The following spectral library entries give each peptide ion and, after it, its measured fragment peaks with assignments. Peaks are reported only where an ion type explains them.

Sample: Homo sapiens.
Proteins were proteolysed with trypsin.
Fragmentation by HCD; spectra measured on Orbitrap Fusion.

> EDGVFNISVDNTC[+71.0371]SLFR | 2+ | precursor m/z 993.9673
175.119 | 12 "y1"
262.120 | 10 "internal-FN"
302.099 | 11 "b3"
373.171 | 10 "a4"
383.157 | 12 "b4-H2O"
401.168 | 6 "b4"
522.304 | 5 "y4"
530.227 | 7 "b5-H2O"
645.255 | 6 "b6-NH3"
696.349 | 6 "y5"
757.353 | 8 "b7-H2O"
797.404 | 6 "y6"
911.446 | 20 "y7"
1026.472 | 33 "y8"
1125.535 | 20 "y9"
1212.573 | 100 "y10"
1325.659 | 21 "y11"
1422.677 | 5 "y12-NH3"
1439.702 | 26 "y12"
1586.777 | 23 "y13"
Confidence: 90%